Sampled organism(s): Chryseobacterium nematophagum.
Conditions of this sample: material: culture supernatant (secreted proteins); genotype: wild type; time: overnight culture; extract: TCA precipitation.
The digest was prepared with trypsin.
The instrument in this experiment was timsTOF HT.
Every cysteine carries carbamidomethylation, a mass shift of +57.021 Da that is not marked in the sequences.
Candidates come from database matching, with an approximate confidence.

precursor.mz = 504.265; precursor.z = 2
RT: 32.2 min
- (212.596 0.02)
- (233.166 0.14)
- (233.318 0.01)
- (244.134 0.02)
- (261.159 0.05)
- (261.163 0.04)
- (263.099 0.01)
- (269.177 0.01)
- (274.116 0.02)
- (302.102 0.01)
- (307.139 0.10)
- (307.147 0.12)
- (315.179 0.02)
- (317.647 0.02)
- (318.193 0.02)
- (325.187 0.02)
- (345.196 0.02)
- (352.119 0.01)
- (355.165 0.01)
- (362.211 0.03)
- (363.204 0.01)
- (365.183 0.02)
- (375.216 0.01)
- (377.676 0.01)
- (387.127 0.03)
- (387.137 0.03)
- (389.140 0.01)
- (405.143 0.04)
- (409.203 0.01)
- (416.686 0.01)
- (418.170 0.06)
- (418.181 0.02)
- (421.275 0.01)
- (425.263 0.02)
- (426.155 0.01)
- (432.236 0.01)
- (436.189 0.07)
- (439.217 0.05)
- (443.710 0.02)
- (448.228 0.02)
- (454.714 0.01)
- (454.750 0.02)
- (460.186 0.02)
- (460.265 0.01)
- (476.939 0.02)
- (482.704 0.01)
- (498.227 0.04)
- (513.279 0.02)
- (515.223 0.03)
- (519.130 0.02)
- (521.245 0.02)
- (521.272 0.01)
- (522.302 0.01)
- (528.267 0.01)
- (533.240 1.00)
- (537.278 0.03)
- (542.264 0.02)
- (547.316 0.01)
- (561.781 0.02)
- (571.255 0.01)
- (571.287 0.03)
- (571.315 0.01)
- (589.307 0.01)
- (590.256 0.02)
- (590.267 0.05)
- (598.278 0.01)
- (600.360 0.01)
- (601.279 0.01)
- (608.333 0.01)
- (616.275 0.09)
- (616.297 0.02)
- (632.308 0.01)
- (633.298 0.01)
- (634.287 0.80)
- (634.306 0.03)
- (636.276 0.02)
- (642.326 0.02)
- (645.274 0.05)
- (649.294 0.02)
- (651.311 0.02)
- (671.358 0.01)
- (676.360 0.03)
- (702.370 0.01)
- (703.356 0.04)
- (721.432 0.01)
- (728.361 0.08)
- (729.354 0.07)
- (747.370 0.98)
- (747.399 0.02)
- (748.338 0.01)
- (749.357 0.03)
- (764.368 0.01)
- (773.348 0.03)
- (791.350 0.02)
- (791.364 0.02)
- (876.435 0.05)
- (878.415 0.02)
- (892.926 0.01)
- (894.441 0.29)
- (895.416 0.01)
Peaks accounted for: y2 +CK = 307.147 | y3 +E = 436.189 | y4 +P = 533.240 | y5 +T = 634.287 | y5++ = 317.647 | y6 +I = 747.370 | y7 +F = 894.441 | b2 +LF = 261.159 | y3-H2O = 418.181 | y4-H2O = 515.223 | y5-H2O = 616.275 | y6-H2O = 729.354 | y6-H2O++ = 365.183 | y7-H2O = 876.435 | a2 = 233.166 | internal FIT = 362.211 | internal PEC = 387.137
Proposed sequence: LFITPECK
P(correct): 99%
Alternative assignments: nothing close
Modified residues: only the fixed ones | Formula: C46H74N10O13S | Monoisotopic mass: 1006.5158 Da | Matched intensity: 69% | Backbone bonds with an ion: 6 of 7 | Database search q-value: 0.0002 | Order not fixed by the main ion series: C7-K8